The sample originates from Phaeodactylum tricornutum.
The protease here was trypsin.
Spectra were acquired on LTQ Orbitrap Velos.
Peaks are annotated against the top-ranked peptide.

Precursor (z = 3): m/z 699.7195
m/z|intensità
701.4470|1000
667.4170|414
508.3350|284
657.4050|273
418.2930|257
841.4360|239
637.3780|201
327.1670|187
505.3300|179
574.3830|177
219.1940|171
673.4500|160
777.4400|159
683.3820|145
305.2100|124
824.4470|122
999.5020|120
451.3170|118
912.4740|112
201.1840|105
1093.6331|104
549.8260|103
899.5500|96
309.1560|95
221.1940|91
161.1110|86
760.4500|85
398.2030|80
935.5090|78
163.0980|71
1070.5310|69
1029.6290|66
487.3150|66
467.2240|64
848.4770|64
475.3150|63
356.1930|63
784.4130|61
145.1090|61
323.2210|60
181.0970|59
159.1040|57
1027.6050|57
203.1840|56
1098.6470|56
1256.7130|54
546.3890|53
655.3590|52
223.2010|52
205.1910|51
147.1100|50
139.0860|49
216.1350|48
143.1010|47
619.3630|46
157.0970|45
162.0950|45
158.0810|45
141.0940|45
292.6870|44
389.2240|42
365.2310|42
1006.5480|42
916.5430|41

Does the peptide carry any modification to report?
Yes. The peptide carries the following: an iTRAQ 8-plex tag on the N-terminus, oxidation on M12 and an iTRAQ 8-plex tag on K15.

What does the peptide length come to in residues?
A total of 15 residues.

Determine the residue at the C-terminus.
K (lysine).

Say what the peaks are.
451.3170: y(1) +K(+304.21) | 508.3350: y(2) +G | 637.3780: y(3) +E | 784.4130: y(4) +M(+15.99) | 841.4360: y(5) +G | 912.4740: y(6) +A | 999.5020: y(7) +S | 1070.5310: y(8) +A | 418.2930: b(1) +(+304.21)-L | 505.3300: b(2) +S | 701.4470: b(4) +PV | 899.5500: b(6) +PT | 1027.6050: b(7) +Q | 1098.6470: b(8) +A | 1256.7130: b(10) +SA | 619.3630: y(3)-H2O | 777.4400: y(5)-CH4SO | 848.4770: y(6)-CH4SO | 935.5090: y(7)-CH4SO | 1006.5480: y(8)-CH4SO | 487.3150: b(2)-H2O | 574.3830: a(3) | 673.4500: a(4) | 309.1560: internal-PTQ-H2O | 327.1670: internal-PTQ | 398.2030: internal-PTQA | 305.2100: cleaved tag

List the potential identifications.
{"(+304.21)-LSPVPTQASAGM(+15.99)EGK(+304.21)": "99%"}